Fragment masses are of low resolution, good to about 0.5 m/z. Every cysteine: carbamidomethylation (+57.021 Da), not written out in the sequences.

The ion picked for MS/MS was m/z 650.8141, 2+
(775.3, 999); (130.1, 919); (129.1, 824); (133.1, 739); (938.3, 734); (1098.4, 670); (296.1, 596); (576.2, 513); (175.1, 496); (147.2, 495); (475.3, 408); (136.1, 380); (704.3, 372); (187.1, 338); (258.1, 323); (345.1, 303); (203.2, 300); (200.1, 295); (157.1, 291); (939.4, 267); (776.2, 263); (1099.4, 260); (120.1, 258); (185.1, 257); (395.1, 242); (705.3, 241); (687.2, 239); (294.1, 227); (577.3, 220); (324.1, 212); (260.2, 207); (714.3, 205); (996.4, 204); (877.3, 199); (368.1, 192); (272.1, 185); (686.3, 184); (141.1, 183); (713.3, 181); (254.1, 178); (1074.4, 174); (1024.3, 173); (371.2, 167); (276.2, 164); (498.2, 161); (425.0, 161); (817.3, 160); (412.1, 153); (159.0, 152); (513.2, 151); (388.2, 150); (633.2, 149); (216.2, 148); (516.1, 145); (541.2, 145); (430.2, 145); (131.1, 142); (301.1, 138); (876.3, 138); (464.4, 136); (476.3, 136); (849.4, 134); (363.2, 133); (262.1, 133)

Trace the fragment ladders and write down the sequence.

Given a precursor m/z of 650.8141 and a charge of 2+, the neutral mass equals 1299.614 Da.

y ions, from the C-terminus, starting at water plus a proton (19.018):
y1 147.2: +128.2 = K/Q
y2 260.2: +113.0 = L/I
y3 388.2: +128.0 = K/Q
y4 475.3: +87.1 = S
y5 576.2: +100.9 = T
y6 704.3: +128.1 = K/Q
y7 775.3: +71.0 = A
y8 938.3: +163.0 = Y
y9 1098.4: +160.1 = C(+57.02)
Subtracting the last y ion from MH+: 202.2 = possibly A + M, or D + S, or T + T

From the N-terminus, the b series, with one proton (1.007) as its origin:
b2 203.2: +202.2 = possibly A + M, or D + S, or T + T
b3 363.2: +160.0 = C(+57.02)

The steps fix [gap 202.2]CYA(K/Q)TS(K/Q)L(K/Q), where a mass stands for residues that they leave open. I and L are not distinguished.

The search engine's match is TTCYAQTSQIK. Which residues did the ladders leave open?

202.2 Da is TT, whose residues add up to 202.095.
Calculated mass 1299.613 Da; observed 1299.614 Da.

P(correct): 0.99
Peaks accounted for: 129.1: y1-H2O | 136.1: imm. Y | 147.2: y1 | 175.1: a2 | 185.1: b2-H2O | 203.2: b2 | 260.2: y2 | 345.1: b3-H2O | 363.2: b3 | 371.2: y3-NH3 | 388.2: y3 | 475.3: y4 | 476.3: y4 isotope | 498.2: a4 | 576.2: y5 | 577.3: y5 isotope | 686.3: y6-H2O | 687.2: y6-NH3 | 704.3: y6 | 775.3: y7 | 776.2: y7 isotope | 938.3: y8 | 939.4: y8 isotope | 1024.3: b9-NH3 | 1098.4: y9 | 1099.4: y9 isotope